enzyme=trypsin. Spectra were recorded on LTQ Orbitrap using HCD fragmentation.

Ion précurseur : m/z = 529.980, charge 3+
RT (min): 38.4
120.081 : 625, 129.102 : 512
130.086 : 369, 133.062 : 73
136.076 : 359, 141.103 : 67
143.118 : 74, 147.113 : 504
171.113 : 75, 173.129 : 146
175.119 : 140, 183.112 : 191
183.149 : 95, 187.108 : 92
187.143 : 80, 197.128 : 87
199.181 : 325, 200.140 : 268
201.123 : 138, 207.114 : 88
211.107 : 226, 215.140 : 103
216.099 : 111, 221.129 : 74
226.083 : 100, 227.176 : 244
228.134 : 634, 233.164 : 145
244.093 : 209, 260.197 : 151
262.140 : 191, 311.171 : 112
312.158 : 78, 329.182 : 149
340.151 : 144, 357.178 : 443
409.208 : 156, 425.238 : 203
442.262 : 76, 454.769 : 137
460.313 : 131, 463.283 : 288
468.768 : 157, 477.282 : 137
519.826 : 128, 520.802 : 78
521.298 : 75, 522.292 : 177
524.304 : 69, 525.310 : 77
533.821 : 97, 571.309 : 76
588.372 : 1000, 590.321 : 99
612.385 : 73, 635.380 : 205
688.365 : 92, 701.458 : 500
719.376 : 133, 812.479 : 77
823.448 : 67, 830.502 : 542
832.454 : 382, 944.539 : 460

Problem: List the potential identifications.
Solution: VRDKLNNLILFDK
Posterior probability: 99%

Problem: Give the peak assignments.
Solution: 120.081 = b2-NH3 2+ | 129.102 = y1-H2O | 130.086 = y1-NH3 | 147.113 = y1 | 262.140 = y2 | 409.208 = y3 | 468.768 = b8-NH3 2+ | 477.282 = b8 2+ | 522.292 = y4 | 524.304 = prec-NH3 3+ | 525.310 = b9-NH3 2+ | 533.821 = b9 2+ | 612.385 = b5 | 635.380 = y5 | 823.448 = b7-NH3

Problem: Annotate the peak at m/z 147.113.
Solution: What appears at m/z 147.113 is y1, namely the last residue (K), charge 1+.

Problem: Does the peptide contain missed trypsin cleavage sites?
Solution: Yes: after R2 and K4 (2 in all).